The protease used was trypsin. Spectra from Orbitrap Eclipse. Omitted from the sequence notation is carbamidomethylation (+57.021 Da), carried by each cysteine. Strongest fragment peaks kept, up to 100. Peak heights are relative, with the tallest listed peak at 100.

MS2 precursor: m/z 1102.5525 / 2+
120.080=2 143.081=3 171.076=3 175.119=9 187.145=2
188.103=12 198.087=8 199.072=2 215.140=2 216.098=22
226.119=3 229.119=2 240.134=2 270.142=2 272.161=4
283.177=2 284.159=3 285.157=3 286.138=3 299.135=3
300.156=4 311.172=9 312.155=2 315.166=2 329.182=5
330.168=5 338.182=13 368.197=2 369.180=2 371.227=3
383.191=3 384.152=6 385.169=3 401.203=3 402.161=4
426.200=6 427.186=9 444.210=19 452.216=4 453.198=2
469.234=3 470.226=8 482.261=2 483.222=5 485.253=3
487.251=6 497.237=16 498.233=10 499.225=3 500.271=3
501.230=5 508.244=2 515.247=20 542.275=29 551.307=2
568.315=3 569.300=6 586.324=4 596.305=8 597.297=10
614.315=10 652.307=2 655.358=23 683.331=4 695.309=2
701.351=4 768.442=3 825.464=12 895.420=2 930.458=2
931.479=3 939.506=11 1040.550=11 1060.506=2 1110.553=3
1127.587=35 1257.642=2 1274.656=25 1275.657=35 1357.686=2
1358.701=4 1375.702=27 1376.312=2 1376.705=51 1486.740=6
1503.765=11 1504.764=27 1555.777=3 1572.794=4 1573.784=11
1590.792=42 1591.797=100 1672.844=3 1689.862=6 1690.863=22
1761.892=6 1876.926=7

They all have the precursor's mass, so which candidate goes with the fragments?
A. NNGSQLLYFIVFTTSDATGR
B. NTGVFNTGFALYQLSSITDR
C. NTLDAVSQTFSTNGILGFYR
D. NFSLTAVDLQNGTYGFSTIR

C fits best.

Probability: 0.99
Assignments:
- immonium F, 120.080
- y1, 175.119
- int. TL-CO, 187.145
- a2, 188.103
- b2-H2O, 198.087
- b2-NH3, 199.072
- int. TL, 215.140
- b2, 216.098
- int. LD, 229.119
- int. NGI, 285.157
- int. DAV, 286.138
- int. LDA, 300.156
- b3-H2O, 311.172
- b3-NH3, 312.155
- int. VSQ, 315.166
- b3, 329.182
- int. TLD, 330.168
- y2, 338.182
- int. TLDA, 401.203
- b4-H2O, 426.200
- b4-NH3, 427.186
- b4, 444.210
- y3, 485.253
- a5, 487.251
- b5-H2O, 497.237
- b5, 515.247
- y4, 542.275
- a6, 586.324
- b6-H2O, 596.305
- b6-NH3, 597.297
- b6, 614.315
- y5, 655.358
- b7-H2O, 683.331
- b7, 701.351
- y6, 768.442
- y7, 825.464
- b9, 930.458
- y8, 939.506
- y9, 1040.550
- b10-NH3, 1060.506
- y10-NH3, 1110.553
- y10, 1127.587
- y11-NH3, 1257.642
- y11, 1274.656
- y11 isotope, 1275.657
- y12-H2O, 1357.686
- y12-H2O isotope, 1358.701
- y12, 1375.702
- y13-NH3, 1486.740
- y13, 1503.765
- y14-H2O, 1572.794
- y14-NH3, 1573.784
- y14, 1590.792
- y15-NH3, 1672.844
- y15, 1689.862